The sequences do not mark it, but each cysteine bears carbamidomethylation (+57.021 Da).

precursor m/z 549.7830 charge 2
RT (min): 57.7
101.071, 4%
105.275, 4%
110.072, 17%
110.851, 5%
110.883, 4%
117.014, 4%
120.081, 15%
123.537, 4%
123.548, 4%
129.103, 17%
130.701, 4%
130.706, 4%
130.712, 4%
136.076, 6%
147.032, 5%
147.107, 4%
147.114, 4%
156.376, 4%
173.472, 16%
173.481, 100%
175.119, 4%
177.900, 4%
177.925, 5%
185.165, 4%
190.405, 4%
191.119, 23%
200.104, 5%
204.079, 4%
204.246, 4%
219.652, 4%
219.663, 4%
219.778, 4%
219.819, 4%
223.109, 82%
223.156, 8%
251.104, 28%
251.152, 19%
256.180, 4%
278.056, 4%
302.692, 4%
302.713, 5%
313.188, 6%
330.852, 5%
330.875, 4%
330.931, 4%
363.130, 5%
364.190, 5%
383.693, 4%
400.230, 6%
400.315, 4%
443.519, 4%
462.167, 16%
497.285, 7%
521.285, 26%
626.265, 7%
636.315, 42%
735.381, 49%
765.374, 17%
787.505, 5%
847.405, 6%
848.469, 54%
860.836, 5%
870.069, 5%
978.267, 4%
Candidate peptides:
1. SYLVDQFAR | firm
Elemental formula: C50H75N13O15; Matched intensity: 42%; Bonds covered: 5 of 8; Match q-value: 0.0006; Source protein: endopeptidase La (DVU_1893, Q72AU7); Organism: Nitratidesulfovibrio vulgaris; Stretches of unproven order: S1-Y2, Q6-A8
Marked peaks:
m/z 175.119: y1+ +R
m/z 521.285: y4+ +QFA
m/z 636.315: y5+ +D
m/z 735.381: y6+ +V
m/z 848.469: y7+ +L
m/z 251.104: b2+ +SY
m/z 364.190: b3+ +L
m/z 223.109: a2+
m/z 101.071: Imm-Q
m/z 120.081: Imm-F
m/z 136.076: Imm-Y

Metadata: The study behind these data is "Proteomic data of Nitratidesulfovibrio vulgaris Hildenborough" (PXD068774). Taxonomy: Nitratidesulfovibrio vulgaris str. Hildenborough. Proteins were subjected to digestion with trypsin. Instrument used: Orbitrap Fusion. Fragmentation used: HCD.